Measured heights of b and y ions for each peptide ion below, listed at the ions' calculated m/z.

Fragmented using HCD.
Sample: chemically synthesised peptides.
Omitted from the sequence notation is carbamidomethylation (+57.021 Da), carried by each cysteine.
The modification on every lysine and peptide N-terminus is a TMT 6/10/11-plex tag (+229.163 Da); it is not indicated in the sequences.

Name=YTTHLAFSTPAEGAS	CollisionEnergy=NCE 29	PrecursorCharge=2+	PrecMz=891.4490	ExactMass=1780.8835
106.050 ... 1 <y(1)>
177.087 ... 2 <y(2)>
234.108 ... 1 <y(3)>
363.151 ... 9 <y(4)>
393.234 ... 3 <b(1)>
434.188 ... 3 <y(5)>
494.281 ... 5 <b(2)>
531.241 ... 100 <y(6)>
532.292 ... 52 <b(7)^2+>
575.808 ... 17 <b(8)^2+>
595.329 ... 18 <b(3)>
626.332 ... 16 <b(9)^2+>
632.289 ... 12 <y(7)>
674.859 ... 2 <b(10)^2+>
710.377 ... 25 <b(11)^2+>
719.321 ... 2 <y(8)>
732.388 ... 28 <b(4)>
774.898 ... 32 <b(12)^2+>
803.409 ... 30 <b(13)^2+>
838.928 ... 24 <b(14)^2+>
845.472 ... 32 <b(5)>
866.389 ... 2 <y(9)>
916.509 ... 33 <b(6)>
937.426 ... 1 <y(10)>
1063.577 ... 25 <b(7)>
1150.609 ... 12 <b(8)>
1251.657 ... 20 <b(9)>
1419.747 ... 1 <b(11)>

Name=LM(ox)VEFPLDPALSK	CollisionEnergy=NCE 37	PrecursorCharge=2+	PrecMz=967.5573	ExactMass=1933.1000
343.254 ... 24 <b(1)>
376.276 ... 16 <y(1)>
463.308 ... 24 <y(2)>
490.290 ... 11 <b(2)>
576.392 ... 12 <y(3)>
589.358 ... 6 <b(3)>
647.429 ... 4 <y(4)>
718.401 ... 14 <b(4)>
744.482 ... 100 <y(5)>
859.509 ... 6 <y(6)>
865.469 ... 8 <b(5)>
972.593 ... 2 <y(7)>
1069.646 ... 16 <y(8)>
1190.633 ... 6 <b(8)>
1216.714 ... 5 <y(9)>
1345.756 ... 2 <y(10)>
1444.825 ... 1 <y(11)>

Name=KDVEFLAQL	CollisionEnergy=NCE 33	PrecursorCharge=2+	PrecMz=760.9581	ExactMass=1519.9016
132.102 ... 1 <y(1)>
260.160 ... 13 <y(2)>
331.198 ... 5 <y(3)>
444.282 ... 1 <y(4)>
465.787 ... 31 <b(4)^2+>
539.321 ... 66 <b(5)^2+>
587.428 ... 4 <b(1)>
595.863 ... 99 <b(6)^2+>
631.381 ... 100 <b(7)^2+>
695.411 ... 70 <b(8)^2+>
702.455 ... 8 <b(2)>
801.523 ... 3 <b(3)>
930.566 ... 9 <b(4)>
1077.635 ... 10 <b(5)>
1190.719 ... 13 <b(6)>
1261.756 ... 16 <b(7)>

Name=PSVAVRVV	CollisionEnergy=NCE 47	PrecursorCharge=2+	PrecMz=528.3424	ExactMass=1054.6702
118.086 ... 5 <y(1)>
217.155 ... 9 <y(2)>
373.256 ... 12 <y(3)>
414.255 ... 34 <b(2)>
420.269 ... 15 <b(6)^2+>
472.324 ... 6 <y(4)>
513.323 ... 60 <b(3)>
543.361 ... 10 <y(5)>
584.361 ... 100 <b(4)>
642.430 ... 5 <y(6)>
683.429 ... 23 <b(5)>
729.462 ... 10 <y(7)>

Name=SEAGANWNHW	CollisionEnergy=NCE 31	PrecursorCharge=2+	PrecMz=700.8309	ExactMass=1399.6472
205.097 ... 4 <y(1)>
317.202 ... 4 <b(1)>
342.156 ... 35 <y(2)>
446.245 ... 11 <b(2)>
456.199 ... 8 <y(3)>
517.282 ... 10 <b(3)>
574.303 ... 14 <b(4)>
598.786 ... 49 <b(9)^2+>
642.278 ... 2 <y(4)>
645.341 ... 24 <b(5)>
759.383 ... 79 <b(6)>
945.463 ... 34 <b(7)>
955.417 ... 3 <y(8)>
1059.506 ... 100 <b(8)>
1196.565 ... 1 <b(9)>

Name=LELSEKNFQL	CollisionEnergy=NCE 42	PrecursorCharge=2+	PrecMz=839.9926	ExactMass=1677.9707
132.102 ... 1 <y(1)>
260.160 ... 2 <y(2)>
343.254 ... 59 <b(1)>
472.297 ... 100 <b(2)>
579.860 ... 15 <b(6)^2+>
585.381 ... 32 <b(3)>
636.882 ... 28 <b(7)^2+>
672.413 ... 26 <b(4)>
710.416 ... 9 <b(8)^2+>
774.445 ... 10 <b(9)^2+>
801.456 ... 30 <b(5)>
878.530 ... 12 <y(5)>
1007.572 ... 4 <y(6)>
1094.604 ... 10 <y(7)>
1207.688 ... 6 <y(8)>
1272.756 ... 1 <b(7)>
1336.731 ... 6 <y(9)>

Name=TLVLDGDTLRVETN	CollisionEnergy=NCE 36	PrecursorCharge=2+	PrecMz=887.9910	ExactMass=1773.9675
133.061 ... 8 <y(1)>
234.108 ... 12 <y(2)>
331.218 ... 94 <b(1)>
363.151 ... 2 <y(3)>
444.302 ... 97 <b(2)>
462.219 ... 1 <y(4)>
543.370 ... 93 <b(3)>
618.321 ... 5 <y(5)>
656.454 ... 34 <b(4)>
657.385 ... 26 <b(10)^2+>
706.919 ... 6 <b(11)^2+>
731.405 ... 6 <y(6)>
771.481 ... 100 <b(5)>
821.964 ... 14 <b(13)^2+>
828.503 ... 6 <b(6)>
832.452 ... 63 <y(7)>
943.530 ... 44 <b(7)>
947.479 ... 3 <y(8)>
1004.501 ... 67 <y(9)>
1044.578 ... 14 <b(8)>
1119.528 ... 14 <y(10)>
1157.661 ... 5 <b(9)>
1232.612 ... 18 <y(11)>
1331.680 ... 9 <y(12)>
1444.764 ... 6 <y(13)>

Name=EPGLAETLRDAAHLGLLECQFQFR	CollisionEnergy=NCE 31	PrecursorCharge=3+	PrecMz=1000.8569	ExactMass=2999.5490
175.119 ... 16 <y(1)>
322.187 ... 3 <y(2)>
359.213 ... 100 <b(1)>
450.246 ... 2 <y(3)>
597.314 ... 3 <y(4)>
598.845 ... 11 <b(9)^2+>
626.371 ... 3 <b(4)>
656.359 ... 30 <b(10)^2+>
691.878 ... 5 <b(11)^2+>
697.408 ... 3 <b(5)>
727.396 ... 8 <b(12)^2+>
774.393 ... 5 <y(12)^2+>
795.925 ... 21 <b(13)^2+>
826.451 ... 13 <b(6)>
852.468 ... 15 <b(14)^2+>
880.978 ... 7 <b(15)^2+>
885.404 ... 15 <y(6)>
927.498 ... 7 <b(7)>
937.520 ... 10 <b(16)^2+>
994.062 ... 11 <b(17)^2+>
1014.446 ... 8 <y(7)>
1037.536 ... 3 <y(17)^2+>
1058.584 ... 18 <b(18)^2+>
1088.060 ... 18 <y(18)^2+>
1127.530 ... 10 <y(8)>
1188.100 ... 5 <y(20)^2+>
1240.614 ... 7 <y(9)>
1273.153 ... 5 <y(22)^2+>
1297.636 ... 23 <y(10)>
1321.679 ... 82 <y(23)^2+>
1340.192 ... 3 <b(22)^2+>
1410.720 ... 7 <y(11)>
1413.726 ... 7 <b(23)^2+>
1547.779 ... 5 <y(12)>
1689.853 ... 13 <y(14)>

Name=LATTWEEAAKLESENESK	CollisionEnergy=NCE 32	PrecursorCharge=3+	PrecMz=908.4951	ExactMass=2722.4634
343.254 ... 93 <b(1)>
376.276 ... 100 <y(1)>
414.291 ... 43 <b(2)>
463.308 ... 50 <y(2)>
515.339 ... 21 <b(3)>
592.350 ... 21 <y(3)>
616.387 ... 36 <b(4)>
706.393 ... 43 <y(4)>
761.430 ... 29 <y(9)^2+>
780.445 ... 71 <b(10)^2+>
802.466 ... 21 <b(5)>
832.467 ... 43 <y(11)^2+>
836.987 ... 36 <b(11)^2+>
896.988 ... 29 <y(12)^2+>
901.509 ... 71 <b(12)^2+>
922.468 ... 57 <y(6)>
931.509 ... 29 <b(6)>
961.510 ... 21 <y(13)^2+>
1009.546 ... 43 <b(14)^2+>
1051.510 ... 43 <y(7)>
1054.549 ... 21 <y(14)^2+>
1060.551 ... 36 <b(7)>
1105.073 ... 21 <y(15)^2+>
1131.089 ... 36 <b(16)^2+>
1131.588 ... 57 <b(8)>
1155.597 ... 29 <y(16)^2+>
1164.595 ... 50 <y(8)>
1174.605 ... 21 <b(17)^2+>
1191.115 ... 79 <y(17)^2+>

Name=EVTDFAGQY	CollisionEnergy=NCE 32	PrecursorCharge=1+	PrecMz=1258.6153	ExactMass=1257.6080
359.213 ... 26 <b(1)>
458.281 ... 22 <b(2)>
559.329 ... 13 <b(3)>
674.356 ... 100 <b(4)>
821.424 ... 43 <b(5)>
892.461 ... 31 <b(6)>
949.483 ... 19 <b(7)>
1077.541 ... 18 <b(8)>

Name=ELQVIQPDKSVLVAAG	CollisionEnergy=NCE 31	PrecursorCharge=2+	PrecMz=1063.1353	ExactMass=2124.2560
359.213 ... 39 <b(1)>
472.297 ... 32 <b(2)>
600.355 ... 58 <b(3)>
699.424 ... 58 <b(4)>
755.456 ... 13 <b(9)^2+>
798.972 ... 29 <b(10)^2+>
812.508 ... 52 <b(5)>
848.506 ... 61 <b(11)^2+>
905.048 ... 100 <b(12)^2+>
940.567 ... 58 <b(6)>
954.582 ... 87 <b(13)^2+>
973.624 ... 19 <y(8)>
990.101 ... 55 <b(14)^2+>
1025.619 ... 29 <b(15)^2+>
1152.646 ... 16 <b(8)>
1185.704 ... 32 <y(10)>
1313.763 ... 10 <y(11)>
1426.847 ... 6 <y(12)>
1525.915 ... 3 <y(13)>

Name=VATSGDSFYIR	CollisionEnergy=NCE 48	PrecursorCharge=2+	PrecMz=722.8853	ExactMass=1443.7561
175.119 ... 100 <y(1)>
288.203 ... 14 <y(2)>
329.239 ... 62 <b(1)>
400.276 ... 39 <b(2)>
451.266 ... 8 <y(3)>
501.323 ... 19 <b(3)>
588.355 ... 10 <b(4)>
598.335 ... 5 <y(4)>
645.377 ... 8 <b(5)>
685.367 ... 39 <y(5)>
760.404 ... 49 <b(6)>
847.436 ... 20 <b(7)>
857.415 ... 2 <y(7)>
944.447 ... 2 <y(8)>
994.504 ... 3 <b(8)>
1116.532 ... 2 <y(10)>